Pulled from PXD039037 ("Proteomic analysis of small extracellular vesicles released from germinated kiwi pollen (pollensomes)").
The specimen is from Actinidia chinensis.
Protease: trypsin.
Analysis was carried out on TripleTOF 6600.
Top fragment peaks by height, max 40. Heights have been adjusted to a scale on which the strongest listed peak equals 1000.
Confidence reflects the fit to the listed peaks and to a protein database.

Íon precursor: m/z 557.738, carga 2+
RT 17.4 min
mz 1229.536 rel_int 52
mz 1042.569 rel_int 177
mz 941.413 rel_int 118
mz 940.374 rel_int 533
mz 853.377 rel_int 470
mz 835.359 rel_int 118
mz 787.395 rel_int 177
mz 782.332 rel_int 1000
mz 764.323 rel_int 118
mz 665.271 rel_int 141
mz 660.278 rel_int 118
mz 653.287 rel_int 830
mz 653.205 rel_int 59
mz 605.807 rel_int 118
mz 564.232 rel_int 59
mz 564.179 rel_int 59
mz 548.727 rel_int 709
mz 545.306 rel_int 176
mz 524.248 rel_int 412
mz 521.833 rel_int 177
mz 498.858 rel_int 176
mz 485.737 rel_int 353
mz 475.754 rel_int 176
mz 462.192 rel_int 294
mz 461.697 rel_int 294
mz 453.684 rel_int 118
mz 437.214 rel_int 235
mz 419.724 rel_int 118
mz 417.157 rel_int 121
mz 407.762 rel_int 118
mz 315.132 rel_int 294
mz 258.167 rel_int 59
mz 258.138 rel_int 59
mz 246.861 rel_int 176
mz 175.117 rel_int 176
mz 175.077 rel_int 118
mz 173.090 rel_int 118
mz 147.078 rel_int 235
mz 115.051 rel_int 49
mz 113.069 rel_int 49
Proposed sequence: SSSAEESFDR, 99%
Modifications: none
Share of listed intensity explained: 58%
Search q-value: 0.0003
Protein match: Coatomer subunit epsilon (CEY00_Acc25255, A0A2R6PYY4)
Species: Actinidia chinensis
Residues whose order the peaks leave open: F8-D9
Matched peaks:
y6: 782.332
y5: 653.287
parent-H2O++: 548.727
y7: 853.377
y4: 524.248
b4-H2O: 315.132
y8-H2O++: 461.697
b5: 462.192
a2: 147.078
y3: 437.214
y1: 175.117
y6-H2O: 764.323
y7-H2O: 835.359